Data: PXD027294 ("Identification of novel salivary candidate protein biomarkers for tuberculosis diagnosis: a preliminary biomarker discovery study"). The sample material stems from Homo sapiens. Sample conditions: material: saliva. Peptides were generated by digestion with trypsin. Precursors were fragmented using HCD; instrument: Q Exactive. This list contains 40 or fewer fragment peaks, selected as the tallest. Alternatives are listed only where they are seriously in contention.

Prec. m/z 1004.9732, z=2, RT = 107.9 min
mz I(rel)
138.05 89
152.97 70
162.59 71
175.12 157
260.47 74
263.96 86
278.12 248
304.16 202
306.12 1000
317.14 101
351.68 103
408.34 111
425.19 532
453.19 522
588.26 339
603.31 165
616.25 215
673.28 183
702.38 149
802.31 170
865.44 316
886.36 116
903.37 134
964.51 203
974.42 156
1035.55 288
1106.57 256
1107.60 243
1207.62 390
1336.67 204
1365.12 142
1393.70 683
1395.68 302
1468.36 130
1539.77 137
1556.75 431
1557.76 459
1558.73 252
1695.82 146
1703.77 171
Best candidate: (-17.03)-QGHFYGETAAVYVAVEER
Certainty: almost certain
Modifications: cyclisation to pyroglutamate on the N-terminus
Molecular formula: C91H129N23O29
Theoretical neutral mass: 2007.9327 Da
Intensity explained: 77%
Source protein: Polymeric immunoglobulin receptor (PIGR, P01833)
Position in protein: 548-565
Organism: Homo sapiens
Assignments: 175.12 = y1 +R, 304.16 = y2 +E, 603.31 = y5 +AVE, 702.38 = y6 +V, 865.44 = y7 +Y, 964.51 = y8 +V, 1035.55 = y9 +A, 1106.57 = y10 +A, 1207.62 = y11 +T, 1336.67 = y12 +E, 1393.70 = y13 +G, 1556.75 = y14 +Y, 306.12 = b3 +(-17.03)-QGH, 453.19 = b4 +F, 616.25 = b5 +Y, 673.28 = b6 +G, 802.31 = b7 +E, 903.37 = b8 +T, 1558.73 = b15-H2O, 278.12 = a3, 425.19 = a4, 588.26 = a5, 1557.76 = y14 iso1